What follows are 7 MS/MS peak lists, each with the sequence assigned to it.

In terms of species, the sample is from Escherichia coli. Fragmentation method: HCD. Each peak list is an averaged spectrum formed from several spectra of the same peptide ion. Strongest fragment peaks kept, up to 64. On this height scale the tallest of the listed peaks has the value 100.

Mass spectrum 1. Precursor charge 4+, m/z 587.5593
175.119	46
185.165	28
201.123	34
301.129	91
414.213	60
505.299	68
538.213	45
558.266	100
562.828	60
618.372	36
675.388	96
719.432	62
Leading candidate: YHISGPLDDPQINEVLRQPR [0.90]
Monoisotopic mass: 2346.2080 Da; Explained intensity: 67%; Bond coverage: 6 of 19; Order taken from the database: Y1-H2, S4-G5, P6-D9, P10-Q11, I12-P19
Matched peaks:
175.119	46	y1
185.165	28	unassigned
201.123	34	IS internal
301.129	91	b2
414.213	60	b3
505.299	68	unassigned
538.213	45	unassigned
558.266	100	b5
562.828	60	y9^2+
618.372	36	unassigned
675.388	96	y11^2+
719.432	62	unassigned

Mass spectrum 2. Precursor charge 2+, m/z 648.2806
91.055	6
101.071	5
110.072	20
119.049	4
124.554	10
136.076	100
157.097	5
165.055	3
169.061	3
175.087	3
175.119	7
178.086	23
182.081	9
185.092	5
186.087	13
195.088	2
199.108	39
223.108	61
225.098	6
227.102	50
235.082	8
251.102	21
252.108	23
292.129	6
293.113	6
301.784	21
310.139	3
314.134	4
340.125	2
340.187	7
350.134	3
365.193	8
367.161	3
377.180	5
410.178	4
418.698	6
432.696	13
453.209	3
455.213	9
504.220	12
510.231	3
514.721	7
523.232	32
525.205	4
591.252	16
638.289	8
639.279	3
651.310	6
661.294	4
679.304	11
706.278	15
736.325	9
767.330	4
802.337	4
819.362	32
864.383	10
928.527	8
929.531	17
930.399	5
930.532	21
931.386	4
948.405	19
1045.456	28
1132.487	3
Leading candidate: YSPELDSHGQY [0.99]
Monoisotopic mass: 1294.5466 Da; Explained intensity: 71%; Bond coverage: 10 of 10; Order taken from the database: none
Matched peaks:
91.055	6	unassigned
101.071	5	imm. Q
110.072	20	imm. H
119.049	4	unassigned
124.554	10	unassigned
136.076	100	imm. Y
157.097	5	SP-CO internal
165.055	3	unassigned
169.061	3	unassigned
175.087	3	unassigned
175.119	7	unassigned
178.086	23	unassigned
182.081	9	y1
185.092	5	SP internal
186.087	13	GQ internal
195.088	2	HG internal
199.108	39	PE-CO internal
223.108	61	a2
225.098	6	SH internal
227.102	50	PE internal
235.082	8	unassigned
251.102	21	b2
252.108	23	unassigned
292.129	6	y2-H2O
293.113	6	y2-NH3
301.784	21	unassigned
310.139	3	y2
314.134	4	SPE internal
340.125	2	DSH internal
340.187	7	PEL internal
350.134	3	y3-NH3
365.193	8	unassigned
367.161	3	y3
377.180	5	unassigned
410.178	4	SHGQ internal
418.698	6	unassigned
432.696	13	unassigned
453.209	3	LDSH internal
455.213	9	PELD internal
504.220	12	y4
510.231	3	unassigned
514.721	7	y9-NH3^2+
523.232	32	y9^2+
525.205	4	unassigned
591.252	16	y5
638.289	8	unassigned
639.279	3	precursor-H2O^2+
651.310	6	unassigned
661.294	4	unassigned
679.304	11	PELDSH internal
706.278	15	y6
736.325	9	unassigned
767.330	4	unassigned
802.337	4	y7-NH3
819.362	32	y7
864.383	10	unassigned
928.527	8	unassigned
929.531	17	unassigned
930.399	5	y8-H2O
930.532	21	unassigned
931.386	4	y8-NH3
948.405	19	y8
1045.456	28	y9
1132.487	3	y10

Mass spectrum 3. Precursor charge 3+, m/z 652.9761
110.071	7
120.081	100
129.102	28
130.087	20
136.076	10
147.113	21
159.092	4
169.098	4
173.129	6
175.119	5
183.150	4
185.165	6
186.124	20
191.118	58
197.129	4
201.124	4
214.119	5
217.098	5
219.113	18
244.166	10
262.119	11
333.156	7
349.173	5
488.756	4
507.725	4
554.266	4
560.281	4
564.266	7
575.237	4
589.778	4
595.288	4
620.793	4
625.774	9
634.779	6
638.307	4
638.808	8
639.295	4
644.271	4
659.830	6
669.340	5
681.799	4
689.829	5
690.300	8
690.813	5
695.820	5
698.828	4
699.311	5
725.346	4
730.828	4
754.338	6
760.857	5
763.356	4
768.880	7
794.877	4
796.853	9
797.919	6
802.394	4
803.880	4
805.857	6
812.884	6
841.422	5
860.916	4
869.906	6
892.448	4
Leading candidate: AFNVEGILC[+57.0215]LPIQDSDK with a potassium ion in place of a proton (+37.956 Da); the site is not settled [0.90]
Matched peaks:
110.071	7	unassigned
120.081	100	imm. F
129.102	28	y1-H2O
130.087	20	y1-NH3
136.076	10	unassigned
147.113	21	y1
159.092	4	unassigned
169.098	4	unassigned
173.129	6	unassigned
175.119	5	unassigned
183.150	4	unassigned
185.165	6	unassigned
186.124	20	NV-CO internal
191.118	58	a2
197.129	4	unassigned
201.124	4	unassigned
214.119	5	NV internal
217.098	5	unassigned
219.113	18	b2
244.166	10	unassigned
262.119	11	FN internal
333.156	7	b3
349.173	5	y3
488.756	4	unassigned
507.725	4	unassigned
554.266	4	unassigned
560.281	4	unassigned
564.266	7	unassigned
575.237	4	unassigned
589.778	4	unassigned
595.288	4	unassigned
620.793	4	unassigned
625.774	9	unassigned
634.779	6	unassigned
638.307	4	unassigned
638.808	8	unassigned
639.295	4	unassigned
644.271	4	unassigned
659.830	6	unassigned
669.340	5	unassigned
681.799	4	unassigned
689.829	5	y12-H2O^2+
690.300	8	unassigned
690.813	5	unassigned
695.820	5	unassigned
698.828	4	y12^2+
699.311	5	unassigned
725.346	4	unassigned
730.828	4	unassigned
754.338	6	y13-H2O^2+
760.857	5	unassigned
763.356	4	y13^2+
768.880	7	unassigned
794.877	4	unassigned
796.853	9	unassigned
797.919	6	unassigned
802.394	4	unassigned
803.880	4	y14-H2O^2+
805.857	6	unassigned
812.884	6	y14^2+
841.422	5	unassigned
860.916	4	y15-H2O^2+
869.906	6	y15^2+
892.448	4	unassigned

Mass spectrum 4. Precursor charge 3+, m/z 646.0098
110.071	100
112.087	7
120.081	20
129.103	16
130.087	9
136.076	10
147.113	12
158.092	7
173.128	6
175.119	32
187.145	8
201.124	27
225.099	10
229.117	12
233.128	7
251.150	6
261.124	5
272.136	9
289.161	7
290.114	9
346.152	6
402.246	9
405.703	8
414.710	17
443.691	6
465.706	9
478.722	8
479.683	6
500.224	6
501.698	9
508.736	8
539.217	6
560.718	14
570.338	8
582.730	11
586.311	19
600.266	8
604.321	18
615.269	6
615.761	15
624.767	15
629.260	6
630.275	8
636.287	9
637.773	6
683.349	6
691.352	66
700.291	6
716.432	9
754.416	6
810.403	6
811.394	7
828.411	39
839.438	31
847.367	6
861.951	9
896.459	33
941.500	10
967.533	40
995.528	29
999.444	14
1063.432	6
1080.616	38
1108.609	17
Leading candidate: GGVSLRPGDGVIHSW[+15.9949]LNR [0.99]
Monoisotopic mass: 1935.0075 Da; Explained intensity: 66%; Bond coverage: 11 of 17; Order taken from the database: G1-V3, S4-R6, P7-D9
Matched peaks:
110.071	100	imm. H
112.087	7	imm. R-NH3
120.081	20	unassigned
129.103	16	unassigned
130.087	9	unassigned
136.076	10	unassigned
147.113	12	unassigned
158.092	7	y1-NH3
173.128	6	SL-CO internal
175.119	32	y1
187.145	8	unassigned
201.124	27	SL internal
225.099	10	HS internal
229.117	12	unassigned
233.128	7	unassigned
251.150	6	IH internal
261.124	5	unassigned
272.136	9	y2-NH3
289.161	7	y2
290.114	9	SW[+15.9949] internal
346.152	6	unassigned
402.246	9	y3
405.703	8	y6-H2O^2+
414.710	17	y6^2+
443.691	6	unassigned
465.706	9	unassigned
478.722	8	unassigned
479.683	6	unassigned
500.224	6	unassigned
501.698	9	unassigned
508.736	8	unassigned
539.217	6	unassigned
560.718	14	unassigned
570.338	8	b6
582.730	11	unassigned
586.311	19	y4-H2O
600.266	8	unassigned
604.321	18	y4
615.269	6	unassigned
615.761	15	unassigned
624.767	15	unassigned
629.260	6	unassigned
630.275	8	unassigned
636.287	9	unassigned
637.773	6	unassigned
683.349	6	unassigned
691.352	66	y5
700.291	6	unassigned
716.432	9	unassigned
754.416	6	unassigned
810.403	6	y6-H2O
811.394	7	unassigned
828.411	39	y6
839.438	31	b9
847.367	6	unassigned
861.951	9	y15^2+
896.459	33	b10
941.500	10	y7
967.533	40	a11
995.528	29	b11
999.444	14	unassigned
1063.432	6	unassigned
1080.616	38	a12
1108.609	17	b12

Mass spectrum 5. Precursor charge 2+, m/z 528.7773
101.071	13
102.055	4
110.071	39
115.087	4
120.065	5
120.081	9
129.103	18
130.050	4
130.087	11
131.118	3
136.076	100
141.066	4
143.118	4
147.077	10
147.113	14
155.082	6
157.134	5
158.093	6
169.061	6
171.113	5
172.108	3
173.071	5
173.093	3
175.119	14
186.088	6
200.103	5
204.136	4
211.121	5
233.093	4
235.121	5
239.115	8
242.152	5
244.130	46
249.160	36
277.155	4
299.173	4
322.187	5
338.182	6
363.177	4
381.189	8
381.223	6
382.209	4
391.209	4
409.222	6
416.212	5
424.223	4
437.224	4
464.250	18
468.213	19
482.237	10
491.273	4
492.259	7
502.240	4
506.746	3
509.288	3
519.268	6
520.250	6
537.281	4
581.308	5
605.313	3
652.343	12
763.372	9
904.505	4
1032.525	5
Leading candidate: YLQAVTHPQ [0.99]
Monoisotopic mass: 1055.5400 Da; Explained intensity: 59%; Bond coverage: 7 of 8; Order taken from the database: Y1-L2
Matched peaks:
101.071	13	imm. Q
102.055	4	unassigned
110.071	39	imm. H
115.087	4	unassigned
120.065	5	unassigned
120.081	9	unassigned
129.103	18	unassigned
130.050	4	y1-NH3
130.087	11	unassigned
131.118	3	unassigned
136.076	100	imm. Y
141.066	4	unassigned
143.118	4	AV-CO internal
147.077	10	y1
147.113	14	unassigned
155.082	6	unassigned
157.134	5	unassigned
158.093	6	unassigned
169.061	6	unassigned
171.113	5	AV internal
172.108	3	QA-CO internal
173.071	5	unassigned
173.093	3	unassigned
175.119	14	unassigned
186.088	6	unassigned
200.103	5	QA internal
204.136	4	unassigned
211.121	5	TH-CO internal
233.093	4	unassigned
235.121	5	HP internal
239.115	8	TH internal
242.152	5	LQ internal
244.130	46	y2
249.160	36	a2
277.155	4	b2
299.173	4	QAV internal
322.187	5	unassigned
338.182	6	VTH internal
363.177	4	y3-H2O
381.189	8	y3
381.223	6	unassigned
382.209	4	unassigned
391.209	4	unassigned
409.222	6	AVTH internal
416.212	5	unassigned
424.223	4	unassigned
437.224	4	unassigned
464.250	18	unassigned
468.213	19	unassigned
482.237	10	y4
491.273	4	unassigned
492.259	7	unassigned
502.240	4	unassigned
506.746	3	unassigned
509.288	3	unassigned
519.268	6	unassigned
520.250	6	unassigned
537.281	4	unassigned
581.308	5	y5
605.313	3	unassigned
652.343	12	y6
763.372	9	y7-NH3
904.505	4	unassigned
1032.525	5	unassigned

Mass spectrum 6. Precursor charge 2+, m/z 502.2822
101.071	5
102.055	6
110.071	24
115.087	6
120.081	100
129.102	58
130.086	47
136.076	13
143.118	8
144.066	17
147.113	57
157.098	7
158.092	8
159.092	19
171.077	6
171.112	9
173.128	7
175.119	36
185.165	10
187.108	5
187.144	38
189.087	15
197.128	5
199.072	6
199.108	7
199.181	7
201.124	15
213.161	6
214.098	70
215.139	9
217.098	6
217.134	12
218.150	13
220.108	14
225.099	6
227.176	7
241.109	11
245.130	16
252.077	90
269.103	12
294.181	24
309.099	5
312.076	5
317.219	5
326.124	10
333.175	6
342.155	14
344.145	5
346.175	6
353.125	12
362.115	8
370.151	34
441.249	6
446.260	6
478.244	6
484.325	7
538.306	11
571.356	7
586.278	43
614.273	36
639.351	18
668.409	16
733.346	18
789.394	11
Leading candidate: FSTPSPVIR [0.99]
Monoisotopic mass: 1002.5498 Da; Explained intensity: 16%; Bond coverage: 4 of 8; Order taken from the database: F1-T3, P6-I8
Matched peaks:
101.071	5	unassigned
102.055	6	unassigned
110.071	24	unassigned
115.087	6	unassigned
120.081	100	imm. F
129.102	58	unassigned
130.086	47	unassigned
136.076	13	unassigned
143.118	8	unassigned
144.066	17	unassigned
147.113	57	unassigned
157.098	7	unassigned
158.092	8	y1-NH3
159.092	19	unassigned
171.077	6	unassigned
171.112	9	unassigned
173.128	7	unassigned
175.119	36	y1
185.165	10	unassigned
187.108	5	unassigned
187.144	38	unassigned
189.087	15	unassigned
197.128	5	unassigned
199.072	6	unassigned
199.108	7	unassigned
199.181	7	unassigned
201.124	15	unassigned
213.161	6	unassigned
214.098	70	unassigned
215.139	9	unassigned
217.098	6	b2-H2O
217.134	12	unassigned
218.150	13	unassigned
220.108	14	unassigned
225.099	6	unassigned
227.176	7	unassigned
241.109	11	unassigned
245.130	16	unassigned
252.077	90	unassigned
269.103	12	unassigned
294.181	24	unassigned
309.099	5	unassigned
312.076	5	unassigned
317.219	5	unassigned
326.124	10	unassigned
333.175	6	unassigned
342.155	14	unassigned
344.145	5	unassigned
346.175	6	unassigned
353.125	12	unassigned
362.115	8	unassigned
370.151	34	unassigned
441.249	6	unassigned
446.260	6	unassigned
478.244	6	unassigned
484.325	7	y4
538.306	11	unassigned
571.356	7	y5
586.278	43	unassigned
614.273	36	unassigned
639.351	18	unassigned
668.409	16	y6
733.346	18	unassigned
789.394	11	unassigned

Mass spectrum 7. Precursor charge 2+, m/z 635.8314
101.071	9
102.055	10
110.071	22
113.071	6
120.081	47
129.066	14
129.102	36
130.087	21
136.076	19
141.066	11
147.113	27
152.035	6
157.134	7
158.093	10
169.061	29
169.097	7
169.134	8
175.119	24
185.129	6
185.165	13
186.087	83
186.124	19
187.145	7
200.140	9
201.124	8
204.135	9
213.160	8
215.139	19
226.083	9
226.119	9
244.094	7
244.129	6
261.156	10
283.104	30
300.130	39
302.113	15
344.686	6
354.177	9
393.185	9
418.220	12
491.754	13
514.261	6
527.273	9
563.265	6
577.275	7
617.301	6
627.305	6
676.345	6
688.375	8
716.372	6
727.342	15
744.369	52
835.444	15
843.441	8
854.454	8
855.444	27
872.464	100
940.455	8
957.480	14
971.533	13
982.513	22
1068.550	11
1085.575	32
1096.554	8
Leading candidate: GQNVPVVFFNK and a sodium ion in place of a proton (+21.982 Da), position not fixed by the fragments [0.99]
Matched peaks:
101.071	9	imm. Q
102.055	10	unassigned
110.071	22	unassigned
113.071	6	unassigned
120.081	47	imm. F
129.066	14	unassigned
129.102	36	unassigned
130.087	21	unassigned
136.076	19	unassigned
141.066	11	unassigned
147.113	27	unassigned
152.035	6	unassigned
157.134	7	unassigned
158.093	10	a2
169.061	29	b2-NH3
169.097	7	y1
169.134	8	unassigned
175.119	24	unassigned
185.129	6	unassigned
185.165	13	unassigned
186.087	83	b2
186.124	19	unassigned
187.145	7	unassigned
200.140	9	unassigned
201.124	8	unassigned
204.135	9	unassigned
213.160	8	unassigned
215.139	19	unassigned
226.083	9	unassigned
226.119	9	unassigned
244.094	7	unassigned
244.129	6	unassigned
261.156	10	unassigned
283.104	30	b3-NH3
300.130	39	b3
302.113	15	unassigned
344.686	6	unassigned
354.177	9	unassigned
393.185	9	unassigned
418.220	12	unassigned
491.754	13	unassigned
514.261	6	unassigned
527.273	9	unassigned
563.265	6	unassigned
577.275	7	y4
617.301	6	unassigned
627.305	6	unassigned
676.345	6	y5
688.375	8	unassigned
716.372	6	unassigned
727.342	15	unassigned
744.369	52	unassigned
835.444	15	unassigned
843.441	8	unassigned
854.454	8	unassigned
855.444	27	y7-NH3
872.464	100	y7
940.455	8	unassigned
957.480	14	unassigned
971.533	13	y8
982.513	22	unassigned
1068.550	11	y9-NH3
1085.575	32	y9
1096.554	8	unassigned